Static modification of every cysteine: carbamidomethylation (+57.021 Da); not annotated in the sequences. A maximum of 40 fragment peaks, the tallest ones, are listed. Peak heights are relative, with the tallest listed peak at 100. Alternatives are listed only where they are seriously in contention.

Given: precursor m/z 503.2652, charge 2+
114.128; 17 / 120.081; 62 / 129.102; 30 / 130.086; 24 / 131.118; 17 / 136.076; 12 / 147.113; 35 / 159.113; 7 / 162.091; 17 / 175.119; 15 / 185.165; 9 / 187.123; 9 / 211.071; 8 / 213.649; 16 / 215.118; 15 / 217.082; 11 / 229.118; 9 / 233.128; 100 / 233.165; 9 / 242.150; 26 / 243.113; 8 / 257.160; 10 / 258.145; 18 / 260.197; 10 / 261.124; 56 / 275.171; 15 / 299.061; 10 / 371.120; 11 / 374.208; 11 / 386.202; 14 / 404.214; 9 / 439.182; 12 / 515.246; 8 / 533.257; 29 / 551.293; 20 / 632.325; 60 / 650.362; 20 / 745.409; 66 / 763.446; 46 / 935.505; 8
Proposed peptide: [Acetyl]-AFLVEEQK
Posterior probability: 0.85
Modified residues: acetylation on the N-terminus | Molecular formula: C46H72N10O15 | Precursor neutral mass: 1004.516 Da | Order not fixed by the main ion series: A1-F2
Peaks accounted for: 233.128: a2, 745.409: y6, 120.081: imm. F, 632.325: y5, 261.124: b2, 147.113: y1, 129.102: y1-H2O, 533.257: y4, 130.086: y1-NH3, 258.145: y2-NH3, 275.171: y2, 386.202: y3-H2O, 374.208: b3, 257.160: y2-H2O, 229.118: int. VE, 404.214: y3, 515.246: y4-H2O, 243.113: b2-H2O

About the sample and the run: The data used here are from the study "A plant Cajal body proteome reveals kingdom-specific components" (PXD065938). Origin (species): Nicotiana benthamiana. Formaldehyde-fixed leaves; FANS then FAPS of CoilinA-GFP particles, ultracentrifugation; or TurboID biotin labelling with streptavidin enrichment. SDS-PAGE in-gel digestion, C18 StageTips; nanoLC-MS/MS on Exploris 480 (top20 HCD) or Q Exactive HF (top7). Experimental condition: material: leaf; extract: streptavidin-enriched biotinylated proteins; treatment: biotin labelling; method: Q Exactive HF, top7; pooled peak list. Digestion enzyme: trypsin. Charge deconvolution was applied to those fragments whose charge was readable.